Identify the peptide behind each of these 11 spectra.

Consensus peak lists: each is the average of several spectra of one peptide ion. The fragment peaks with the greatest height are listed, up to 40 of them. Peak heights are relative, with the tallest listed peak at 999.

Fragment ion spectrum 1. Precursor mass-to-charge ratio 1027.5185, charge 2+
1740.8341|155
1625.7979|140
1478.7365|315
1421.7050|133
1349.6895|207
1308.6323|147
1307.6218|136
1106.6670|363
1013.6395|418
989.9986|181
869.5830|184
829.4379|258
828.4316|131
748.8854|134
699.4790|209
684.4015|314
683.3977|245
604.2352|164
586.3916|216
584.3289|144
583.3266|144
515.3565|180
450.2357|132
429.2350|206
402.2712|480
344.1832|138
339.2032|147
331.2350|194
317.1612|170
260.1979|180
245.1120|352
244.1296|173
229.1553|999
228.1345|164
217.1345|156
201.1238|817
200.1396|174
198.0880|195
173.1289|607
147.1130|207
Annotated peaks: y1 147.1130; y2 260.1979; y3 331.2350; y4 402.2712; y5 515.3565; y6 586.3916; y7 699.4790; y9 869.5830; y11 1013.6395; y12 1421.7050; y13 1478.7365; y14 1625.7979; y15 1740.8341; b2 201.1238; b4 429.2350; a2 173.1289
Peptide candidates: {"TVIDFGC[Glutathione]GSGILAIAALK": "99%"}
Modified residues: glutathionylation on C7

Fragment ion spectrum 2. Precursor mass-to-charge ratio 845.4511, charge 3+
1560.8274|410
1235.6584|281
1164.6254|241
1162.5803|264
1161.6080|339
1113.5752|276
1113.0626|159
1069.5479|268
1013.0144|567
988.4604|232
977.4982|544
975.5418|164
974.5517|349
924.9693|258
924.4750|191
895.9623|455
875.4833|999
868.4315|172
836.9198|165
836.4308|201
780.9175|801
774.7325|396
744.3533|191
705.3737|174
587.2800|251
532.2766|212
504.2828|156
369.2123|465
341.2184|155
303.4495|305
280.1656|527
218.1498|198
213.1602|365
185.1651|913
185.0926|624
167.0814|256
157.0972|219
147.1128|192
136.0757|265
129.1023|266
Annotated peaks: y1 147.1128; y2 218.1498; y6 705.3737; y8 875.4833; y10 1164.6254; y11 1235.6584; y14^2 780.9175; y16^2 895.9623; y17^2 977.4982; y18^2 1013.0144; y19^2 1069.5479; y20^2 1113.0626; y21^2 1161.6080; y21^3 774.7325; b2 213.1602; y1-18 129.1023; y15-18^2 836.4308; y15-17^2 836.9198; a2 185.1651; int VG 157.0972; int PS-18 167.0814; int PS 185.0926; int PSIA 369.2123; int PSIAY 532.2766; int PEVAW[Trp->Kynurenin] 587.2800; imm Y 136.0757; y20^2 iso1 1113.5752
Peptide candidates: {"VIPSIAYTEPEVAW[Trp->Kynurenin]VGLTEKEAK": "99%"}
Modified residues: oxidation to kynurenine on W14

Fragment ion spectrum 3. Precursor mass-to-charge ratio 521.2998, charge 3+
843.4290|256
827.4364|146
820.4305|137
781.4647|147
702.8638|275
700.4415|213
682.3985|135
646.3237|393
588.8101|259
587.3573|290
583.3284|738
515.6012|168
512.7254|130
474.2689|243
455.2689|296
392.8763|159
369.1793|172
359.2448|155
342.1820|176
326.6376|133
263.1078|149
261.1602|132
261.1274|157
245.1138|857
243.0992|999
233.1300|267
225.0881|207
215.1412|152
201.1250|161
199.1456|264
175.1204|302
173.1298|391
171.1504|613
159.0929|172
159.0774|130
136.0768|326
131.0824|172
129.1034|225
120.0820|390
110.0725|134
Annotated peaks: y1 175.1204; y3 359.2448; y4 474.2689; y5 587.3573; y6 700.4415; imm H 110.0725; imm F 120.0820
Peptide candidates: {"QHPPAFALLIDALR": "90%"}
Modified residues: none

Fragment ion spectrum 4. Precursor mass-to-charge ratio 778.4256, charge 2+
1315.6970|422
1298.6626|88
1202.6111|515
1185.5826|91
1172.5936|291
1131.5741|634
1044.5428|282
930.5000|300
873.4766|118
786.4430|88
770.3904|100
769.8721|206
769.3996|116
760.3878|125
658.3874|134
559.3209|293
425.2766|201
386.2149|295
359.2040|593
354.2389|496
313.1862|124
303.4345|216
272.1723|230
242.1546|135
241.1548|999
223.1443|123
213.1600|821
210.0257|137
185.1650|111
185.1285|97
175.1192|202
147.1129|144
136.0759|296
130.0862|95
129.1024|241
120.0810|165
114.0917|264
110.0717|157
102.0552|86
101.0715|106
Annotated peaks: y1 175.1192; y2 272.1723; y3 359.2040; y5 559.3209; y6 658.3874; y7 786.4430; y8 873.4766; y9 930.5000; y10 1044.5428; y11 1131.5741; y12 1202.6111; y13 1315.6970; b2 241.1548; b3 354.2389; b4 425.2766; y12-17 1185.5826; y13-17 1298.6626; b2-18 223.1443; a1 114.0917; a2 213.1600; int LA 185.1285; imm Q 101.0715; b2 iso1 242.1546
Peptide candidates: {"[Acetyl]-VVLASNGSQVTVSPR": "99%"}
Modified residues: acetylation on the N-terminus

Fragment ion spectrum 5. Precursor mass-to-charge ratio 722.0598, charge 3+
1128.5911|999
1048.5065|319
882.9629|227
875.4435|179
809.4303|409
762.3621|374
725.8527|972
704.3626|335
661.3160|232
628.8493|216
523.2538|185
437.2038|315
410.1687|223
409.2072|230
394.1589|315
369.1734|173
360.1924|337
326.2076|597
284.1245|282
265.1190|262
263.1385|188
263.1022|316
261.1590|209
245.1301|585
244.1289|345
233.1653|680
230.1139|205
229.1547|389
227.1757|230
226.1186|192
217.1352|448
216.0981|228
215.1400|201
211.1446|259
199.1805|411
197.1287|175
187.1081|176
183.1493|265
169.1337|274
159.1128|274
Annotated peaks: y6 661.3160; y7 762.3621; y8 875.4435; y11 1128.5911; y12^2 628.8493; y16^2 882.9629; b6 809.4303; int FDF 410.1687; int IFDF 523.2538
Peptide candidates: {"[Propionamide]-SKIFDFVKPGVITGDDVQK": "90%"}
Modified residues: propionamide on the N-terminus

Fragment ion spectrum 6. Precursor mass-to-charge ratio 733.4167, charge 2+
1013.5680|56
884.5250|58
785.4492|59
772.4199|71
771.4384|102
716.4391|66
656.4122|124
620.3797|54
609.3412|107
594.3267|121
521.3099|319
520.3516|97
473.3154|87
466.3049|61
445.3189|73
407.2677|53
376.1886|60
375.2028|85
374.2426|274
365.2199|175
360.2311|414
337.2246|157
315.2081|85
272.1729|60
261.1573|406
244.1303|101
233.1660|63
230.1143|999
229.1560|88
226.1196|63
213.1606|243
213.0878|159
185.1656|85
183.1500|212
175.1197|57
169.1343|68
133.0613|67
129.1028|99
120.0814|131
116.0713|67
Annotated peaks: y1 175.1197; y2 272.1729; y6 656.4122; y7 771.4384; y8 884.5250; y9 1013.5680
Peptide candidates: {"LEPLEIDGTLLPR": "90%"}
Modified residues: none

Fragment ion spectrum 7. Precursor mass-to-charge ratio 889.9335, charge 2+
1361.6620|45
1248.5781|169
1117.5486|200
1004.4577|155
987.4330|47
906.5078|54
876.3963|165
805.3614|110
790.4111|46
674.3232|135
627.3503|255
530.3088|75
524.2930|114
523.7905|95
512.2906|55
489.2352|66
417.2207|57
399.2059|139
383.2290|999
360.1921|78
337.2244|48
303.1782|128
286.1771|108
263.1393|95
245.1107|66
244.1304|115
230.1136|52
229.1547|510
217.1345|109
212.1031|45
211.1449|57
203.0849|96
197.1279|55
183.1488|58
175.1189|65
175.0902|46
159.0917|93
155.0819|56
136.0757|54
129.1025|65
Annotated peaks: y1 175.1189; y3 303.1782; y5 489.2352; y7 674.3232; y8 805.3614; y9 876.3963; b2 203.0849; b4 417.2207; b5 530.3088; b13 1361.6620; y10-18 987.4330; b4-18 399.2059; b5-18 512.2906; a2 175.0902
Peptide candidates: {"AMLTLMLQ[Deamidated]AMGQADAGR": "99%"}
Modified residues: deamidation on Q8

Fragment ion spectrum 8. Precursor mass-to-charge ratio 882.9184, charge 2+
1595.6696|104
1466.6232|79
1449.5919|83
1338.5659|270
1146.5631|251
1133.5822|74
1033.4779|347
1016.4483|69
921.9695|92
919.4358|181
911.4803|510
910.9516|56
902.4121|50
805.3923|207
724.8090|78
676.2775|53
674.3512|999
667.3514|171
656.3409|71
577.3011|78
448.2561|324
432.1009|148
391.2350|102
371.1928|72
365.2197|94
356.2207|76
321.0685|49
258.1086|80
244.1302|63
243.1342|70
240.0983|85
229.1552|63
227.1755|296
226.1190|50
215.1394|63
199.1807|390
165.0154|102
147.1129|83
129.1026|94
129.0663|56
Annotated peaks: y1 147.1129; y3 391.2350; y4 448.2561; y5 577.3011; y6 674.3512; y7 805.3923; y8 919.4358; y9 1033.4779; y10 1146.5631; b2 227.1755; b3 356.2207; y1-18 129.1026; y6-18 656.3409; y8-17 902.4121; y9-17 1016.4483; a2 199.1807; int LE-28 215.1394; int EQ-18 240.0983; int LE 243.1342; int EQ 258.1086; int LEQ 371.1928
Peptide candidates: {"ILEQC[Dioxidation]LNNMPEGPFK": "99%"}
Modified residues: dioxidation on C5

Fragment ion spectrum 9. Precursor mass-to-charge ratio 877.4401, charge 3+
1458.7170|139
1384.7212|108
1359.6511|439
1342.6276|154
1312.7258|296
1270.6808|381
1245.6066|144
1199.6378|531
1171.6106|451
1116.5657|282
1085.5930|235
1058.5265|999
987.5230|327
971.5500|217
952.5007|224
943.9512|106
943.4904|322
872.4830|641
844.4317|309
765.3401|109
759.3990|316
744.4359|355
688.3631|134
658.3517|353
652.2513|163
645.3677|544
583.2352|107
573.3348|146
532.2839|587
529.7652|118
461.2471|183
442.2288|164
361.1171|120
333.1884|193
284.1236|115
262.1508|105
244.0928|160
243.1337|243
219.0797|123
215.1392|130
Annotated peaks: y2 262.1508; y3 333.1884; y4 461.2471; y5 532.2839; y6 645.3677; y7 744.4359; y9 987.5230; y10 1116.5657; y11 1245.6066; b6 658.3517; b7 844.4317; b9 1058.5265; b9^2 529.7652; b10 1171.6106; b11 1270.6808; y12-18 1342.6276; int EN 244.0928
Peptide candidates: {"RLASTEWVDIVN[Deamidated]EENEVIAQASR": "99%"}
Modified residues: deamidation on N12

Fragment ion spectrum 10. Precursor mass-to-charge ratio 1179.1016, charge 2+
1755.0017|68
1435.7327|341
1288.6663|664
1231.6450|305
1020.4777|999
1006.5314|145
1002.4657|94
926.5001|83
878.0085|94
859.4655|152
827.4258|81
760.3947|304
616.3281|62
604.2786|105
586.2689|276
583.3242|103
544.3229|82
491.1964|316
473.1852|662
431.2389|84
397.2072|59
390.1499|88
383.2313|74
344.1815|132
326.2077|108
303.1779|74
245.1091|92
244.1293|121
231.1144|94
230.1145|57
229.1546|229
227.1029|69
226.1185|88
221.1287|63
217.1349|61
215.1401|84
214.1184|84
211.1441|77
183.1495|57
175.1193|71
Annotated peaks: y1 175.1193; y2 303.1779; y3 431.2389; y4 544.3229; y6 760.3947; y7 859.4655; y8 1006.5314; y10 1231.6450; y10^2 616.3281; y11 1288.6663; y12 1435.7327; b4-17 397.2072
Peptide candidates: {"VGKEM[Oxidation]FTLFGPQFVSELQQR": "99%"}
Modified residues: oxidation on M5

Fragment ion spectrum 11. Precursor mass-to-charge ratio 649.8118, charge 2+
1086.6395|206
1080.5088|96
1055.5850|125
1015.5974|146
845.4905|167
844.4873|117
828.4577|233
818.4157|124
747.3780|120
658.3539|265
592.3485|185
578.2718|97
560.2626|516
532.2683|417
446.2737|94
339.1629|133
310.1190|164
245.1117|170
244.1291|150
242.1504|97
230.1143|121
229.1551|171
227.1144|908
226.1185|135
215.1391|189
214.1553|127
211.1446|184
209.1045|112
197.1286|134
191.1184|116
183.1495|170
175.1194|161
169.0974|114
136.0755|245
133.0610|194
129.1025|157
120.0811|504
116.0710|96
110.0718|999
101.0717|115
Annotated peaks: y1 175.1194; y6 747.3780; y7 818.4157; y9 1080.5088; a2 191.1184; imm F 120.0811
Peptide candidates: {"FADFAVWSEAR": "90%"}
Modified residues: none

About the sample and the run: Material from Escherichia coli was analysed. Dissociation method: HCD.